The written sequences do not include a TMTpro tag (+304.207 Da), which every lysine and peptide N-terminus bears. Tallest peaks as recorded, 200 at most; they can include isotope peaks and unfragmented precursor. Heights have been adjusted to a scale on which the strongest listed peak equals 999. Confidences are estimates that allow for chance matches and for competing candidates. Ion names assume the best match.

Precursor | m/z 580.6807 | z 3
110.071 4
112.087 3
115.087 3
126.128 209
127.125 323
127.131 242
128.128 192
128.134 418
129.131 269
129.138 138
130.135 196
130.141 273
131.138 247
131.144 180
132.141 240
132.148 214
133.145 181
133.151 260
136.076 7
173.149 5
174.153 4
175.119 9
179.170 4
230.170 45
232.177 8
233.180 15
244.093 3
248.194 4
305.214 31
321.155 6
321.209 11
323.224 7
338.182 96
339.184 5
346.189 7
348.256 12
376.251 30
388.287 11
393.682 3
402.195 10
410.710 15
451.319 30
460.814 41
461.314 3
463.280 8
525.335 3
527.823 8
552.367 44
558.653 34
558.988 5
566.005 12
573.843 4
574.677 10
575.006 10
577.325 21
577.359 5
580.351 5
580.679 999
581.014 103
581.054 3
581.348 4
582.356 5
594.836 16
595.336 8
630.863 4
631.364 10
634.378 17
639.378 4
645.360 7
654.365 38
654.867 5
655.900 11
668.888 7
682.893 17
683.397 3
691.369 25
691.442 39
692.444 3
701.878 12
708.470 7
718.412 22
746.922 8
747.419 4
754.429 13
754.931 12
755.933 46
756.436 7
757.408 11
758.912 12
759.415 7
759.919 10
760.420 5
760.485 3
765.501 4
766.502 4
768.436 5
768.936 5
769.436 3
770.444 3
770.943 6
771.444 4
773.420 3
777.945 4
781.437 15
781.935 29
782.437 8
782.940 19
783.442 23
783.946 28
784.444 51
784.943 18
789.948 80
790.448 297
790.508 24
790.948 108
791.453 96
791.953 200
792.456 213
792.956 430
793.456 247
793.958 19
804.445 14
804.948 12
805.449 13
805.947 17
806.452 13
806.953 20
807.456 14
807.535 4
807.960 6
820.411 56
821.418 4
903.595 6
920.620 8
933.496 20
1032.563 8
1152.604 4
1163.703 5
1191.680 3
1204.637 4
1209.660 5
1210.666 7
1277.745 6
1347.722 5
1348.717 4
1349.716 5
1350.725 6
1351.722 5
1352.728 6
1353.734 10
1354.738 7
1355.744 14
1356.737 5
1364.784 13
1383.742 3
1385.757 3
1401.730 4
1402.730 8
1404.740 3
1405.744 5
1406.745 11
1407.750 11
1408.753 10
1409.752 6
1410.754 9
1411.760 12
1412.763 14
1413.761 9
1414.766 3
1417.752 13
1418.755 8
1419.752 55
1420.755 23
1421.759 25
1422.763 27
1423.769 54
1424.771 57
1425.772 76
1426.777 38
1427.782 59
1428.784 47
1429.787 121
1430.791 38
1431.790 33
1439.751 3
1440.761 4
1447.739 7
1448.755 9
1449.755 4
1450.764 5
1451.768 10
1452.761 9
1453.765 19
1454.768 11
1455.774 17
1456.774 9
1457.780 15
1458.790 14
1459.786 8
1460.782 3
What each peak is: {"451.319": "y1+ +K", "552.367": "y2+ +T", "708.470": "y3+ +R", "807.535": "y4+ +V", "920.620": "y5+ +L", "460.814": "y5++", "525.335": "y6++ +E", "1163.703": "y7+ +N", "582.356": "y7++", "1277.745": "y8+ +N", "639.378": "y8++", "1364.784": "y9+ +S", "682.893": "y9++", "376.251": "b1+ +A", "463.280": "b2+ +S", "577.325": "b3+ +N", "691.369": "b4+ +N", "820.411": "b5+ +E", "933.496": "b6+ +L", "1032.563": "b7+ +V", "594.836": "b8++ +R", "645.360": "b9++ +T", "691.442": "y3-NH3+", "790.508": "y4-NH3+", "903.595": "y5-NH3+", "573.843": "y7-NH3++", "630.863": "y8-NH3++", "348.256": "a1+", "574.677": "precursor-H2O+++", "580.679": "precursor+++", "112.087": "imm R-NH3", "305.214": "cleaved tag", "126.128": "reporter", "127.125": "reporter", "127.131": "reporter", "128.128": "reporter", "128.134": "reporter", "129.131": "reporter", "129.138": "reporter", "130.135": "reporter", "130.141": "reporter", "131.138": "reporter", "131.144": "reporter", "132.141": "reporter", "132.148": "reporter", "133.145": "reporter", "133.151": "reporter", "461.314": "y5++ isotope", "581.014": "precursor+++ isotope", "581.348": "precursor+++ 2nd isotope", "595.336": "b8++ isotope", "683.397": "y9++ isotope", "692.444": "y3-NH3+ isotope", "821.418": "b5+ isotope"}
Candidate sequences:
#1 ASNNELVRTK, 90%
Formula: C62[13C]14H132N18[15N]4O23
Precursor error: +0.9 ppm
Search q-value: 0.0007
Protein match: Small ribosomal subunit protein eS8 (RPS8, P62241)
Taxon: Homo sapiens
Stretches of unproven order: none

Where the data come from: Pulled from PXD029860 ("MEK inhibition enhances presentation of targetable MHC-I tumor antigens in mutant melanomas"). Source species: Homo sapiens. Conditions of this sample: strain: SK-MEL-28; material: melanoma cells. Enzyme: trypsin. Mass spectrometer Orbitrap Exploris 480, fragmentation HCD.